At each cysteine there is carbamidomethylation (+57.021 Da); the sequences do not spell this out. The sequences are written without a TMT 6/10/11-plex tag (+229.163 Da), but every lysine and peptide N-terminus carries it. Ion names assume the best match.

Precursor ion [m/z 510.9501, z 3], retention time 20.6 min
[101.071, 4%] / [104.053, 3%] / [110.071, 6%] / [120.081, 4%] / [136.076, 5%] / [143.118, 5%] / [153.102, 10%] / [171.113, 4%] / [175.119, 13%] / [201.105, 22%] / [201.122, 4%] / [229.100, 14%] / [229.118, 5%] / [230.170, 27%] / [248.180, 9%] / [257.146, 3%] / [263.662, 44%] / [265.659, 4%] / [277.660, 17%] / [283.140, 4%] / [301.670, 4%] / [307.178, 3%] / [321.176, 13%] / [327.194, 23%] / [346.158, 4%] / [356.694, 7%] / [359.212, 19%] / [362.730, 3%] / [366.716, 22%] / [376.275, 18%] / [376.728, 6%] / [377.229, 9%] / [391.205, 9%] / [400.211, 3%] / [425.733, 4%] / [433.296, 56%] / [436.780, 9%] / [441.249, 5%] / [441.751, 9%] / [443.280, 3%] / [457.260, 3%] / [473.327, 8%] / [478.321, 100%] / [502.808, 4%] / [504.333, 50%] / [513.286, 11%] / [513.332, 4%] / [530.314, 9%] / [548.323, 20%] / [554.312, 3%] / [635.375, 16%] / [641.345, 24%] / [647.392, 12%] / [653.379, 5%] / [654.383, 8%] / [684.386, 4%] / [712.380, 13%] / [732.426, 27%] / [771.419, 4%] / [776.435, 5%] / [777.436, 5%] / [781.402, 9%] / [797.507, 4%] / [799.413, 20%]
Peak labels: y1 +K (376.28), y2 +G (433.30), y3 +A (504.33), y4 +M (635.38), y5 +P (732.43), y5 2+ (366.72), b1 +E (359.21), b3 +PG (513.29), b4 +Q (641.35), b5 +A (712.38), b6 +S (799.41), b6-H2O (781.40), a5 (684.39), a6 (771.42), int. PGQ (283.14), imm(Q) (101.07), imm(M) (104.05), tag ion (230.17)
First choice: EPGQASPMAGK (99%)
PTMs: only the fixed ones
Error: +0.5 ppm
Explained intensity: 41%
Backbone bonds with an ion: 9 of 10
From protein: Molecular chaperone DnaJ (DQK91_11730, A0A6P1ZF65)
Position in protein: 149-159

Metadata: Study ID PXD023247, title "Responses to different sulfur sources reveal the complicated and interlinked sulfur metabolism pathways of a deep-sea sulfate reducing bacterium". Organism: Oceanidesulfovibrio marinus. Sample conditions: run type: fraction series; strain: CS1; material: cells. Protease: trypsin. Spectra were recorded on Q Exactive Plus using HCD fragmentation.